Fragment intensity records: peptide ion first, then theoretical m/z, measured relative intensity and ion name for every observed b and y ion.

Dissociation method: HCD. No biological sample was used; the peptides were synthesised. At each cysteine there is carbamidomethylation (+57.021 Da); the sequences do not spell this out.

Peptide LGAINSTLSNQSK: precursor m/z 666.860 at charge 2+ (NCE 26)
(147.113, 5) = y1
(171.113, 19) = b2
(234.145, 11) = y2
(242.150, 69) = b3
(355.234, 22) = b4
(362.203, 5) = y3
(469.277, 10) = b5
(476.246, 14) = y4
(489.746, 4) = y9++
(546.288, 11) = y10++
(556.309, 4) = b6
(563.278, 38) = y5
(581.807, 6) = y11++
(610.318, 6) = y12++
(657.357, 4) = b7
(676.362, 29) = y6
(770.441, 3) = b8
(777.410, 34) = y7
(857.473, 1) = b9
(864.442, 46) = y8
(978.485, 100) = y9
(1091.569, 15) = y10
(1099.574, 2) = b11
(1162.606, 4) = y11
(1219.628, 7) = y12

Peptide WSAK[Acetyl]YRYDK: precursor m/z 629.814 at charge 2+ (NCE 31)
(147.113, 16) = y1
(262.140, 7) = y2
(274.119, 16) = b2
(345.156, 3) = b3
(425.203, 2) = y3
(457.740, 5) = y6++
(493.259, 31) = y7++
(515.261, 4) = b4
(536.775, 38) = y8++
(581.304, 10) = y4
(744.367, 41) = y5
(834.426, 5) = b6
(914.473, 33) = y6
(985.510, 79) = y7
(997.489, 9) = b7
(1072.542, 100) = y8
(1112.516, 16) = b8

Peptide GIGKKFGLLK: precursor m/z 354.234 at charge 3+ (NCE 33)
(147.113, 100) = y1
(171.113, 21) = b2
(228.134, 3) = b3
(260.197, 57) = y2
(353.237, 4) = y6++
(356.229, 3) = b4
(373.281, 8) = y3
(401.253, 4) = b8++
(417.284, 8) = y7++
(430.302, 35) = y4
(445.795, 41) = y8++
(484.324, 4) = b5
(577.371, 58) = y5
(631.393, 32) = b6
(705.466, 63) = y6
(801.498, 3) = b8

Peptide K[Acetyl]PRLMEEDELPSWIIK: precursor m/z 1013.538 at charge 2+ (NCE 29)
(147.113, 22) = y1
(260.197, 45) = y2
(373.281, 22) = y3
(559.360, 5) = y4
(585.777, 25) = b9++
(642.319, 26) = b10++
(734.361, 15) = b12++
(743.445, 38) = y6
(797.434, 4) = b6
(827.401, 13) = b13++
(856.529, 5) = y7
(883.943, 12) = b14++
(985.572, 6) = y8
(1041.503, 26) = b8
(1170.546, 33) = b9
(1283.630, 100) = b10
(1467.715, 17) = b12
(1653.794, 13) = b13
(1766.878, 10) = b14

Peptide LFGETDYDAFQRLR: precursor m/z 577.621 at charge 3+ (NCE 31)
(175.119, 7) = y1
(261.160, 8) = b2
(288.203, 4) = y2
(318.181, 2) = b3
(395.738, 20) = y6++
(453.251, 1) = y7++
(534.783, 16) = y8++
(592.296, 3) = y9++
(642.820, 14) = y10++
(707.341, 7) = y11++
(735.852, 100) = y12++
(809.386, 30) = y13++

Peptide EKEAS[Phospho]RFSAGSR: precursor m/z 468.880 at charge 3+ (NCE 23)
(258.145, 14) = b2
(319.172, 23) = y3
(387.187, 16) = b3
(390.210, 55) = y4
(390.709, 25) = y7++
(464.700, 23) = b7++
(474.208, 33) = y8++
(477.242, 61) = y5
(508.216, 20) = b8++
(509.727, 13) = y9++
(574.248, 100) = y10++
(624.310, 20) = y6
(638.296, 10) = y11++